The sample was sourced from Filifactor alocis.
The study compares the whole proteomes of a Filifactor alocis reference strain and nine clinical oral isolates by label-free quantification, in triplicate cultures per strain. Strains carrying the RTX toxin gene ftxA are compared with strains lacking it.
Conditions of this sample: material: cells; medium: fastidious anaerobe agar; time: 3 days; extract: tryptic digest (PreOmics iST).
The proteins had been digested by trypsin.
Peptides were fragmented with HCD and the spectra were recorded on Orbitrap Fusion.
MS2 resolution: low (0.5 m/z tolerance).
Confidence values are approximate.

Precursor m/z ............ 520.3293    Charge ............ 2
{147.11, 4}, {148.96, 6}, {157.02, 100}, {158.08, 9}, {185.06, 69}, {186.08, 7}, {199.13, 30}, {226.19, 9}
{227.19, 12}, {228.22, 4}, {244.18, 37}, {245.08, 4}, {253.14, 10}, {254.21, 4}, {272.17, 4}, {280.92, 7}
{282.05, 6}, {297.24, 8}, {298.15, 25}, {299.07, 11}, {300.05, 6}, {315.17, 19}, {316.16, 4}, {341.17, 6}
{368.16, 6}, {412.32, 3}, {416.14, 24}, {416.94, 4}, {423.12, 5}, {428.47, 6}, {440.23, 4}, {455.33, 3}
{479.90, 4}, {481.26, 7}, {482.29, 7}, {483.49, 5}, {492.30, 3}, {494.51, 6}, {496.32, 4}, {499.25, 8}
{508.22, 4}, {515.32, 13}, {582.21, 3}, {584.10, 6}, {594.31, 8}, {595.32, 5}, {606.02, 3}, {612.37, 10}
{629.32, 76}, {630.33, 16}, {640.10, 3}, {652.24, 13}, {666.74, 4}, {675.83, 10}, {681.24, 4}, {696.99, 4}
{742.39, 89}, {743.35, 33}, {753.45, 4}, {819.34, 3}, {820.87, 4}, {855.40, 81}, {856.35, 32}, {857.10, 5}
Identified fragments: 147.11 is y1, 157.02 is a2, 185.06 is b2, 226.19 is y2-H2O, 244.18 is y2, 298.15 is b3, 315.17 is y3, 416.14 is y4, 508.22 is b5-NH3, 515.32 is y5, 612.37 is y6-NH3, 629.32 is y6, 630.33 is y6 isotope, 742.39 is y7, 743.35 is y7 isotope, 855.40 is y8, 856.35 is y8 isotope
Candidate: ALLLNVTAPK
Match confidence: high
Modified residues: none
Calculated monoisotopic mass: 1038.6437 Da
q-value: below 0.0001
Protein match: Cell division protein FtsZ (ftsZ, D6GRV7)
Protein positions: 260-269
Species: Filifactor alocis
Observed mass: 1038.644 Da
Stretches of unproven order: A1-L2